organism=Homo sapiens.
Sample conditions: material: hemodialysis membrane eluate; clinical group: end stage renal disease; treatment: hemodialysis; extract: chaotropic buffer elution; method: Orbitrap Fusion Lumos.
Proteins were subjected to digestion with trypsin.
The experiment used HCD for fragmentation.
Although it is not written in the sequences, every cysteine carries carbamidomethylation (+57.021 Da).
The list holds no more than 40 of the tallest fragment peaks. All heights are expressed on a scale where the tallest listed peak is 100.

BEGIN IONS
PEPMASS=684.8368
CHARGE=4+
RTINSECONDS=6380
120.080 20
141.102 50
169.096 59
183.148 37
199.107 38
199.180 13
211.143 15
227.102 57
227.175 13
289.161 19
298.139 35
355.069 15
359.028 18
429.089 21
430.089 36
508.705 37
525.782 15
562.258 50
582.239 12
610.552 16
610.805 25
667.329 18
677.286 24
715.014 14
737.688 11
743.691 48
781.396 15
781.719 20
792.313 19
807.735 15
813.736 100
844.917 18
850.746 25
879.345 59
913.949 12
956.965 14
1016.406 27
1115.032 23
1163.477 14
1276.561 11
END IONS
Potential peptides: {"APEPISTQSHSVLILFHSDN(+0.98)SGENR": 0.99}
Modified residues: deamidation on N20 | Theoretical neutral mass: 2735.3151 Da | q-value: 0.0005 | Protein match: Mannan-binding lectin serine protease 1 (MASP1, P48740) | Stretches of unproven order: A1-P2, P4-I5, S6-Q8, S9-H10, S11-I14, S21-E23, N24-R25
Marked peaks: 289.161 [y2] | 562.258 [y5] | 677.286 [y6] | 792.313 [y7] | 879.345 [y8] | 1016.406 [y9] | 508.705 [y9^2] | 1163.477 [y10] | 582.239 [y10^2] | 1276.561 [y11] | 844.917 [y15^2] | 956.965 [y17^2] | 1115.032 [y20^2] | 743.691 [y20^3] | 813.736 [y22^3] | 610.552 [y22^4] | 169.096 [b2] | 298.139 [b3] | 141.102 [a2] | 183.148 [int PI-CO] | 199.107 [int PE-CO] | 199.180 [int LI-CO] | 211.143 [int PI] | 227.102 [int PE] | 227.175 [int LI] | 120.080 [immonium F] | 610.805 [y22^4 M+1]